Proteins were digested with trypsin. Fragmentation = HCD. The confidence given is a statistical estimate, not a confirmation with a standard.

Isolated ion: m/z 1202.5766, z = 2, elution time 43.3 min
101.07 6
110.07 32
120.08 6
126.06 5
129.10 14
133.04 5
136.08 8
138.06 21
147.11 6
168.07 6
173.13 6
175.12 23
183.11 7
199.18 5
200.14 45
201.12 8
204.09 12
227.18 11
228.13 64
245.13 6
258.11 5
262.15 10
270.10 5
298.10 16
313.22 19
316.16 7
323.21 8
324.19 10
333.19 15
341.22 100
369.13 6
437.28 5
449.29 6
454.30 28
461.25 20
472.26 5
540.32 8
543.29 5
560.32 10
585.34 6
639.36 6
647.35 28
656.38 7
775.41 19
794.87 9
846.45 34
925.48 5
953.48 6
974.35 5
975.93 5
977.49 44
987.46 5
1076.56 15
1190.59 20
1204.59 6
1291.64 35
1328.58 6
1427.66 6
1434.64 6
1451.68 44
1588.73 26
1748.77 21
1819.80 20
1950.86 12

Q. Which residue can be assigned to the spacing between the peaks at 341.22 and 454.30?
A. The gap amounts to 113.08; the matching residue is leucine or isoleucine (L/I) at residue mass 113.08.

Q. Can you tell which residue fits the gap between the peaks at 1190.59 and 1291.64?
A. That is a gap of 101.05, so it matches threonine (T) (residue mass 101.05).

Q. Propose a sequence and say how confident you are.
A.
- NLLLMAC(cam)HC(cam)TNVMAQSVQASR | 99%

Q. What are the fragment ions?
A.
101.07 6 imm(Q)
110.07 32 imm(H)
120.08 6 none
126.06 5 none
129.10 14 none
133.04 5 imm(C(cam))
136.08 8 none
138.06 21 none
147.11 6 none
168.07 6 none
173.13 6 none
175.12 23 y1+
183.11 7 none
199.18 5 int LL-CO
200.14 45 a2+
201.12 8 none
204.09 12 none
227.18 11 int LL
228.13 64 b2+
245.13 6 y2-NH3+
258.11 5 none
262.15 10 y2+
270.10 5 int C(cam)H-CO
298.10 16 int C(cam)H
313.22 19 a3+
316.16 7 none
323.21 8 b3-H2O+
324.19 10 b3-NH3+
333.19 15 y3+
341.22 100 b3+
369.13 6 int AC(cam)H
437.28 5 b4-NH3+
449.29 6 none
454.30 28 b4+
461.25 20 y4+
472.26 5 none
540.32 8 none
543.29 5 y5-NH3+
560.32 10 y5+
585.34 6 b5+
639.36 6 b6-NH3+
647.35 28 y6+
656.38 7 b6+
775.41 19 y7+
794.87 9 y14++
846.45 34 y8+
925.48 5 a8+
953.48 6 b8+
974.35 5 none
975.93 5 y17++
977.49 44 y9+
987.46 5 none
1076.56 15 y10+
1190.59 20 y11+
1204.59 6 none
1291.64 35 y12+
1328.58 6 none
1427.66 6 b12+
1434.64 6 none
1451.68 44 y13+
1588.73 26 y14+
1748.77 21 y15+
1819.80 20 y16+
1950.86 12 y17+

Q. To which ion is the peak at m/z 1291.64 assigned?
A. Ion y12+ is the peak at m/z 1291.64: the last 12 residues (TNVMAQSVQASR), charge 1+.

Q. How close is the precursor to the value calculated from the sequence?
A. We calculate m/z 1202.5713, so the error is +4.4 ppm.

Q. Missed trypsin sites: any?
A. None were missed.